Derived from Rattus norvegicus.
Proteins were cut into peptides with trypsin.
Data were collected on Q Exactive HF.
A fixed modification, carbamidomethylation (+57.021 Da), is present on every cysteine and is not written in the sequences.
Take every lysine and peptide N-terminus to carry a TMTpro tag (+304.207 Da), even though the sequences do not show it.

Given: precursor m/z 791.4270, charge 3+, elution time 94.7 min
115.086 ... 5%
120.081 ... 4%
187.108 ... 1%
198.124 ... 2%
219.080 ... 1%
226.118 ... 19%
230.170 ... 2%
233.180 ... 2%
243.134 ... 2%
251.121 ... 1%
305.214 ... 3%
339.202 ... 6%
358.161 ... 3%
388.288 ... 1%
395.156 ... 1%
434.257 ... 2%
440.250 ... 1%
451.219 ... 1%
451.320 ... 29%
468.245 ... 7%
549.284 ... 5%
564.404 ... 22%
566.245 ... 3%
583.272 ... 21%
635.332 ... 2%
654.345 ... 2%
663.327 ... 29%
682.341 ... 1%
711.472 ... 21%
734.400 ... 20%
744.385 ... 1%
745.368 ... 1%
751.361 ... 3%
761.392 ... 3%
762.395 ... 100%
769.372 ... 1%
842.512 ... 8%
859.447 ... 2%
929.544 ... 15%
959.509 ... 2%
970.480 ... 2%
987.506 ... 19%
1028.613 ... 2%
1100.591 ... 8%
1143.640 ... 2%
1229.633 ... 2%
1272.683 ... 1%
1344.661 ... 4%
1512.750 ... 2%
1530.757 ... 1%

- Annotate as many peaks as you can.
  * 451.320 = y1+
* 564.404 = y2+
* 711.472 = y3+
* 842.512 = y4+
* 929.544 = y5+
* 1028.613 = y6+
* 1143.640 = y7+
* 1272.683 = y8+
* 434.257 = b1+
* 549.284 = b2+
* 663.327 = b3+
* 762.395 = b4+
* 859.447 = b5+
* 987.506 = b6+
* 1100.591 = b7+
* 1229.633 = b8+
* 1344.661 = b9+
* 1530.757 = b11+
* 744.385 = b4-H2O+
* 745.368 = b4-NH3+
* 970.480 = b6-NH3+
* 1512.750 = b11-H2O+
* 635.332 = a3+
* 734.400 = a4+
* 959.509 = a6+
* 187.108 = internal VS
* 198.124 = internal PQ-CO
* 219.080 = internal SM
* 226.118 = internal PQ
* 243.134 = internal LE
* 339.202 = internal PQL
* 358.161 = internal LED
* 468.245 = internal PQLE
* 583.272 = internal PQLED
* 682.341 = internal PQLEDV
* 120.081 = imm(F)
* 305.214 = cleaved tag

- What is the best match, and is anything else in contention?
  EDNVPQLEDVSMFLK
Match confidence: 99%

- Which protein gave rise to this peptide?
  Tryptophan 5-hydroxylase 2 (Tph2, Q8CGU9), residues 249 to 263.

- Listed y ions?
  y1, y2, y3, y4, y5, y6, y7 and y8.